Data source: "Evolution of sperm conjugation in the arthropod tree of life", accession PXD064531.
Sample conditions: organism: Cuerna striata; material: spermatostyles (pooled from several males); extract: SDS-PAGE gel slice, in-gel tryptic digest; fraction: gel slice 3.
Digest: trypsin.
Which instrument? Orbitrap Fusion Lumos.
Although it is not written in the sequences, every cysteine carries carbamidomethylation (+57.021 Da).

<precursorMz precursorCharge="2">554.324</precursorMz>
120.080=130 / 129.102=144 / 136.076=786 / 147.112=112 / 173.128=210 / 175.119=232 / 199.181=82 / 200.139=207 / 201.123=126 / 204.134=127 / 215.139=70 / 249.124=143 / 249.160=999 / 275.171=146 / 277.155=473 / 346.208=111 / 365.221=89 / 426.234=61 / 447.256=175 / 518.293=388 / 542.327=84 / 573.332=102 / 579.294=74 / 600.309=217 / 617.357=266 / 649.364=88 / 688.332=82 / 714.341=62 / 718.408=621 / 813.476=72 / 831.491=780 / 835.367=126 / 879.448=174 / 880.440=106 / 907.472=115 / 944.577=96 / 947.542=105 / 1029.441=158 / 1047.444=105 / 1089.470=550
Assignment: YLLTVATAAGK, probability 0.99
Modifications: none
Elemental formula: C51H86N12O15
Calculated mass: 1106.6336 Da
Cleavages seen: 10 of 10
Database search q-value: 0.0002
Source protein: GH18 domain-containing protein (g.16278, A0A1B6FKC7)
Order not shown by the fragments: none
Peak identities:
m/z 129.102: y1-H2O
m/z 136.076: Imm-Y
m/z 147.112: y1
m/z 173.128: internal TV-CO
m/z 201.123: internal TV
m/z 204.134: y2
m/z 215.139: internal LT
m/z 249.160: a2
m/z 275.171: y3
m/z 277.155: b2
m/z 346.208: y4
m/z 447.256: y5
m/z 518.293: y6
m/z 617.357: y7
m/z 718.408: y8
m/z 813.476: y9-H2O
m/z 831.491: y9
m/z 944.577: y10